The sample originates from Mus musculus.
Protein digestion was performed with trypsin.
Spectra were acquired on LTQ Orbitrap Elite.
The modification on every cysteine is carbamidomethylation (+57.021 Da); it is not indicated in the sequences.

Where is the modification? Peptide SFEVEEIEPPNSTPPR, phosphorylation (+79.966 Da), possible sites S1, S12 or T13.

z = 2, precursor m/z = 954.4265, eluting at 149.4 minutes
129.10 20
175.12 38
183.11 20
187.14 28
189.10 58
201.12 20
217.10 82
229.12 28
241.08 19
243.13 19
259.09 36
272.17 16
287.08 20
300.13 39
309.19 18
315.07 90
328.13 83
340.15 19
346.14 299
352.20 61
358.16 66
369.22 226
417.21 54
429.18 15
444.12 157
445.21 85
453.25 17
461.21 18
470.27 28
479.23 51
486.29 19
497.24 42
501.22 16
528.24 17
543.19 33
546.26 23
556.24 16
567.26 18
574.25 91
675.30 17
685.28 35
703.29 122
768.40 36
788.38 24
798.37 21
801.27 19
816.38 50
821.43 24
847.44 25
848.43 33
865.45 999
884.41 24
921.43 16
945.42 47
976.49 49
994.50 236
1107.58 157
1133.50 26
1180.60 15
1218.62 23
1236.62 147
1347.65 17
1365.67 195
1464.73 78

The ions y8 at 865.45, y9 at 994.50 and y12 at 1365.67 fit S1 and not S12. With the modification on S1 there is a fit to y8 at 865.45, y9 at 994.50 and y12 at 1365.67; with it on T13 there is not. The site is S1, and the peptide is written S[Phospho]FEVEEIEPPNSTPPR.

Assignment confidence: 0.99
Peak assignments:
* 865.45 = y8
* 346.14 = b3-98
* 994.50 = y9
* 369.22 = y3
* 1365.67 = y12
* 444.12 = b3
* 1107.58 = y10
* 1236.62 = y11
* 703.29 = b6-98
* 574.25 = b5-98
* 315.07 = b2
* 445.21 = b4-98
* 217.10 = b2-98
* 1464.73 = y13
* 358.16 = internal EVE
* 352.20 = y3-17
* 816.38 = b7-98
* 976.49 = y9-18
* 945.42 = prec-18^2
* 497.24 = internal PPNST
* 175.12 = y1
* 259.09 = internal EE
* 768.40 = y7
* 848.43 = y8-17
* 543.19 = b4
* 470.27 = y4
* 229.12 = internal EV
* 847.44 = y8-18
* 788.38 = y14-18^2
* 1218.62 = y11-18
* 201.12 = internal EV-28
* 287.08 = a2
* 340.15 = internal EVE-18
* 243.13 = internal EI
* 801.27 = b6
* 241.08 = internal EE-18
* 1347.65 = y12-18
* 453.25 = y4-17
* 272.17 = y2
* 501.22 = internal EEIE